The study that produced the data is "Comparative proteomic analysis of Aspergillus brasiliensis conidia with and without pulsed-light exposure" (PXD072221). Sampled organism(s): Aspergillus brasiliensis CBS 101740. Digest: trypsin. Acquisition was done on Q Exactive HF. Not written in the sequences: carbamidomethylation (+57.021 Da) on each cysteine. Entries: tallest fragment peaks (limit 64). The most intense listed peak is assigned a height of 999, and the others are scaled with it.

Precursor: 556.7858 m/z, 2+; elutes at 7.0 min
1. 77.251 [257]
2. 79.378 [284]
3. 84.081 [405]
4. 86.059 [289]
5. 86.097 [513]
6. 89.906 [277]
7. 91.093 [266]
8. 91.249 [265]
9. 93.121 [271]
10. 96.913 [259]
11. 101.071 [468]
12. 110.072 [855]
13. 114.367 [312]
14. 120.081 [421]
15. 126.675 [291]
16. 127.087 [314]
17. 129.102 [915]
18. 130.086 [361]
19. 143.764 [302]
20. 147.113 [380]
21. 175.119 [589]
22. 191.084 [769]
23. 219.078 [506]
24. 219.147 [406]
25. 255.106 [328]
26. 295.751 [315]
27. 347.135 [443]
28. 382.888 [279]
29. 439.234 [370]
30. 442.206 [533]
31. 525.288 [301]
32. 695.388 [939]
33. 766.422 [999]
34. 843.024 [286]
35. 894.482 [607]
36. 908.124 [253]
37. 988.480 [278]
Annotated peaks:
mz,ion
175.12,y1 +R
525.29,y4 +NHV
695.39,y6 +GL
766.42,y7 +A
894.48,y8 +Q
219.08,b2 +M[Oxidation]A
347.14,b3 +Q
439.23,y8-NH3(2+)
191.08,a2
86.10,Imm-L/I
101.07,Imm-Q
110.07,Imm-H
Best candidate: M[Oxidation]AQAGLNHVR
P(correct): 99%
Lower-ranked matches: none in contention
Chemical formula: C45H77N17O14S; Mass error: +1.2 ppm; Matched intensity: 46%; Bonds covered: 5 of 9; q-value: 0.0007; Species: Aspergillus brasiliensis